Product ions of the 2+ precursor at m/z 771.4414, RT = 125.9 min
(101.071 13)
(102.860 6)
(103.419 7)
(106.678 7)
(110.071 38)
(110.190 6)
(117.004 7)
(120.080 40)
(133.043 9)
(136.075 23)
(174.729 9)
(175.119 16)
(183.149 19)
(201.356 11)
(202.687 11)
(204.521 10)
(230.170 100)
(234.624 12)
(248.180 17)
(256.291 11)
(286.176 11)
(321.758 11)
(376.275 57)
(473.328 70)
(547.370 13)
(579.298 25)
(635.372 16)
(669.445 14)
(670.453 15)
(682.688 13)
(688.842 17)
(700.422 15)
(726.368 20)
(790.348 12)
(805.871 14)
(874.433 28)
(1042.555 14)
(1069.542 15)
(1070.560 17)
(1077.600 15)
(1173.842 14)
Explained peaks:
| m/z | ion |
|---|---|
| 376.275 | y_1 |
| 473.328 | y_2 |
| 669.445 | y_4 |
| 579.298 | b_3 |
| 726.368 | b_4 |
| 1069.542 | b_7 |
| 120.080 | immonium F |
| 136.075 | immonium Y |
| 230.170 | cleaved tag |
Sequences that fit:
  [TMT6plex]-YGEFFPVPK[TMT6plex]	0.98
Elemental formula: C71[13C]8H114N12[15N]2O17; Theoretical neutral mass: 1540.8695 Da; Explained intensity: 45%; Protein's organism: Felis catus; Neutral mass: 1540.868 Da; Order not shown by the fragments: Y1-E3, P6-V7

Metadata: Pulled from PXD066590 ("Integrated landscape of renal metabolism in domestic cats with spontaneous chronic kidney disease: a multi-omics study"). Taxon: Felis catus. Recorded for this sample: material: kidney medulla. Proteolytic enzyme: trypsin. MS instrument: Orbitrap Fusion Lumos.